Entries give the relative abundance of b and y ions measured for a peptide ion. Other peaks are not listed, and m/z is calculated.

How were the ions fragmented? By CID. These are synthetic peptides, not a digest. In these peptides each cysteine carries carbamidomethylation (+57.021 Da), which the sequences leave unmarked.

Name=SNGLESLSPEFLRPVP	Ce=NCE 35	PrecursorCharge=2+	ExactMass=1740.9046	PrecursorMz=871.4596
           m/z    intensidade     atribuição
--------------------------------------------
       312.192              3             y3
       372.188              2             b4
       468.293             17             y4
       501.230              4             b5
       581.377              7             y5
       588.262              2             b6
       701.346             12             b7
       715.867              5         b13^2+
       728.445             11             y6
       742.411              4         y13^2+
       764.394              3         b14^2+
       770.922             15         y14^2+
       788.378             17             b8
       813.928            100         b15^2+
       857.488              3             y7
       954.541             85             y8
      1014.474              5            b10
      1041.573             78             y9
      1154.657             10            y10
      1161.542              4            b11
      1241.689             15            y11
      1274.626             13            b12
      1370.731              8            y12
      1430.727             20            b13
      1626.849              1            b15
$$$$

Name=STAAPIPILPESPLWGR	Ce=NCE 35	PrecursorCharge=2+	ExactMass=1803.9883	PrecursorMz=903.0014
           m/z    intensidade     atribuição
--------------------------------------------
       331.161              4             b4
       428.214              2             b5
       541.298             22             b6
       628.357              5             y5
       632.856             29         y11^2+
       715.389              5             y6
       737.924             33         y13^2+
       751.435             12             b8
       773.443             14         y14^2+
       808.962              5         y15^2+
       844.431              2             y7
       864.519             21             b9
       941.484             59             y8
      1054.568             25             y9
      1090.614              1            b11
      1167.652              1            y10
      1177.646              2            b12
      1264.705            100            y11
      1377.789              2            y12
      1387.783              1            b14
      1474.842             19            y13
      1573.862              2            b15
$$$$

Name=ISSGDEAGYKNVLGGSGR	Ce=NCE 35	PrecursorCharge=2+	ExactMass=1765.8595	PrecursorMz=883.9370
           m/z    intensidade     atribuição
--------------------------------------------
       319.172              3             y3
       376.194              7             y4
       433.215             41             y5
       460.204              6             b5
       525.788              1         y10^2+
       546.299             51             y6
       554.299              5         y11^2+
       561.757              2         b11^2+
       589.246              3             b6
       589.817             15         y12^2+
       645.368             54             y7
       654.339             48         y13^2+
       660.284              4             b7
       711.852             11         y14^2+
       717.305              4             b8
       740.363             22         y15^2+
       759.411             92             y8
       768.370              2         b16^2+
       783.879             84         y16^2+
       827.395             64         y17^2+
       887.506             19             y9
      1008.463              7            b10
      1050.569             31            y10
      1107.591            100            y11
      1122.506              8            b11
      1178.628             65            y12
      1221.575             27            b12
      1307.670             25            y13
      1334.659             22            b13
      1391.680              5            b14
      1422.697              3            y14
      1448.702              3            b15
      1479.719              4            y15
      1535.734              3            b16
      1566.751              4            y16
      1592.755              3            b17
      1653.783              2            y17
$$$$

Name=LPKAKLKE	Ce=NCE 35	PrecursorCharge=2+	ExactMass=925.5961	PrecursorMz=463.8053
           m/z    intensidade     atribuição
--------------------------------------------
       148.060              2             y1
       211.144              7             b2
       276.155              5             y2
       294.689              1          y5^2+
       339.239              3             b3
       358.737             47          y6^2+
       389.239              6             y3
       390.279             67          b7^2+
       407.263            100          y7^2+
       410.276             11             b4
       517.334              4             y4
       538.371              2             b5
       588.372             14             y5
       651.455              4             b6
       716.466             17             y6
       779.550              5             b7
       813.519              6             y7
$$$$

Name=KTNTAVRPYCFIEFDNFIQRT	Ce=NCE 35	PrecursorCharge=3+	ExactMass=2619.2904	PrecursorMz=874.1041
           m/z    intensidade     atribuição
--------------------------------------------
       276.167              3             y2
       386.227              2          b7^2+
       389.714              2          y6^2+
       404.225              7             y3
       445.241              1             b4
       516.278              2             b5
       517.309             11             y4
       520.762              2          y8^2+
       585.283              2          y9^2+
       596.301              4         b10^2+
       615.346              5             b6
       641.825              2         y10^2+
       664.378             11             y5
       669.835             14         b11^2+
       715.359              2         y11^2+
       726.377             16         b12^2+
       771.447             14             b7
       778.421             45             y6
       790.898             38         b13^2+
       795.375              5         y12^2+
       864.432             10         b14^2+
       893.448             19             y7
       921.946             17         b15^2+
       925.433              7         y14^2+
       978.967              8         b16^2+
      1003.483             15         y15^2+
      1031.563              7             b9
      1040.516             33             y8
      1053.017             21         y16^2+
      1088.536             25         y17^2+
      1109.043             21         b18^2+
      1139.060             18         y18^2+
      1169.559             30             y9
      1173.073             18         b19^2+
      1191.594              4            b10
      1196.081             63         y19^2+
      1246.605            100         y20^2+
      1251.123             11         b20^2+
      1282.643              5            y10
      1338.662              3            b11
      1429.711              3            y11
      1451.746              2            b12
$$$$

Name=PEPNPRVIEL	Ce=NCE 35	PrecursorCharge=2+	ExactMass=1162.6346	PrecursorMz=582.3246
           m/z    intensidade     atribuição
--------------------------------------------
       227.103             26             b2
       261.145              5             y2
       420.751              2          y7^2+
       438.198              2             b4
       452.256              2          b8^2+
       469.277             82          y8^2+
       473.297              2             y4
       516.777             37          b9^2+
       533.798              2          y9^2+
       726.451             14             y6
       790.421              2             b7
       840.494              3             y7
       903.505              8             b8
       937.547            100             y8
      1032.547              4             b9
      1066.589              1             y9
$$$$

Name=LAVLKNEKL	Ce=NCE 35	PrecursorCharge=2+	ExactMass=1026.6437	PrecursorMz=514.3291
           m/z    intensidade     atribuição
--------------------------------------------
       185.128             29             b2
       252.145              2          y4^2+
       260.197             12             y2
       284.197             33             b3
       316.192              2          y5^2+
       372.734              1          y6^2+
       384.734              5          b7^2+
       389.239              5             y3
       397.281              8             b4
       422.269             87          y7^2+
       448.782            100          b8^2+
       457.787             97          y8^2+
       503.282             17             y4
       525.376              2             b5
       631.377             38             y5
       639.419              2             b6
       744.461             47             y6
       768.461             22             b7
       843.530             30             y7
       896.556             25             b8
       914.567              6             y8
$$$$

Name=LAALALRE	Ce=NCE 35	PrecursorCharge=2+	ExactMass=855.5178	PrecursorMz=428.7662
           m/z    intensidade     atribuição
--------------------------------------------
       148.060             10             y1
       185.128             50             b2
       256.166             29             b3
       304.162             12             y2
       336.706              9          y6^2+
       355.240             24          b7^2+
       369.250             40             b4
       372.224              4          y7^2+
       417.246             46             y3
       440.287             24             b5
       488.283             82             y4
       553.371             10             b6
       601.367             31             y5
       672.404            100             y6
       709.472             32             b7
       743.441             11             y7
$$$$

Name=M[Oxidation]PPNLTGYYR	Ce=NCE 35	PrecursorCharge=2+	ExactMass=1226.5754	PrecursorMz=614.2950
           m/z    intensidade     atribuição
--------------------------------------------
       245.095              5             b2
       338.182              6             y2
       456.191              2             b4
       492.251            100          y8^2+
       501.246              4             y3
       540.777             32          y9^2+
       558.267             27             y4
       569.275              8             b5
       659.315             35             y5
       670.323              3             b6
       772.399             15             y6
       886.442             12             y7
       890.408              2             b8
       983.495             59             y8
      1053.471              2             b9
      1080.547              6             y9
$$$$

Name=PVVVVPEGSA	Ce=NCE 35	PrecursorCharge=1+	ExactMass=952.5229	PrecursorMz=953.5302
           m/z    intensidade     atribuição
--------------------------------------------
       296.197             12             b3
       395.265             33             b4
       460.204            100             y5
       494.334             63             b5
       559.272             19             y6
       591.386              3             b6
       658.341              8             y7
       720.429              6             b7
       757.409              3             y8
       777.451             13             b8
       864.483             28             b9
$$$$

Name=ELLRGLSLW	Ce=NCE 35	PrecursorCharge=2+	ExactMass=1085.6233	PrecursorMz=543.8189
           m/z    intensidade     atribuição
--------------------------------------------
       205.097             95             y1
       243.134             15             b2
       318.181             55             y2
       341.716             10          b6^2+
       356.218              5             b3
       385.232             10          b7^2+
       405.213             30             y3
       422.756             60          y7^2+
       441.774             15          b8^2+
       479.298             15          y8^2+
       512.319             40             b4
       518.297             10             y4
       682.425             40             b6
       731.420              5             y6
       769.457             20             b7
       844.504             20             y7
       882.541            100             b8
$$$$